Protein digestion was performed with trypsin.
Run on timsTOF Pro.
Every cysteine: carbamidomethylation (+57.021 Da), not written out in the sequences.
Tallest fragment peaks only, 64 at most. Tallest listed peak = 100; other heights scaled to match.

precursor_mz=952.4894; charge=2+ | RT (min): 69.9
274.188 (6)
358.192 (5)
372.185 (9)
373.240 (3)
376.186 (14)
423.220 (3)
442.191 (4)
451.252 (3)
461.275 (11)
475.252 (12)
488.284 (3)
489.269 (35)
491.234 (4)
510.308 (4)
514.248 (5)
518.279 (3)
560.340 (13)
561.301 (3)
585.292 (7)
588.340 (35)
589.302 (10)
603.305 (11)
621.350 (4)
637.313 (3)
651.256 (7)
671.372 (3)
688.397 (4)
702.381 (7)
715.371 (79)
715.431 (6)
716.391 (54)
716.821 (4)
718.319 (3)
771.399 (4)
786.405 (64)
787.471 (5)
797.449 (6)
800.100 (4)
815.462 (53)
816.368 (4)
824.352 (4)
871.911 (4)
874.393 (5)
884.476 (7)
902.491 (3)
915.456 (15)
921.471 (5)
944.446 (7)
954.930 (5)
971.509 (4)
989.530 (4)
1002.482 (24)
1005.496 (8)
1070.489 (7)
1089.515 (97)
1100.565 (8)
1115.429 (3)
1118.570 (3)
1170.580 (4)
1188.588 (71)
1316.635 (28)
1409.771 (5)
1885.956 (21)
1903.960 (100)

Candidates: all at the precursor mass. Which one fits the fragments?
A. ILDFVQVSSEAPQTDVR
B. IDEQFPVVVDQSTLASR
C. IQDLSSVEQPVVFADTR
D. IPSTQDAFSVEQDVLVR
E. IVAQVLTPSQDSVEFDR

A, peptide ILDFVQVSSEAPQTDVR. The number of matched b and y ions is 15 for A, 0 for B, 0 for C, 1 for D and 0 for E.

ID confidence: 99%
Fragment ions:
ion	m/z
prec	1903.960
y10	1089.515
y6	715.371
y11	1188.588
y7	786.405
b6	716.391
b7	815.462
b4	489.269
b5	588.340
y12	1316.635
y9	1002.482
y8	915.456
LDF internal	376.186
a5	560.340
LDFV internal	475.252
a4	461.275
y3-NH3	372.185
b10-H2O	1100.565
b8-H2O	884.476
b7-H2O	797.449
y2	274.188
a7	787.471
y11-H2O	1170.580
PQTD internal	442.191
a6	688.397
b9	989.530
b9-H2O	971.509
b10	1118.570
b8	902.491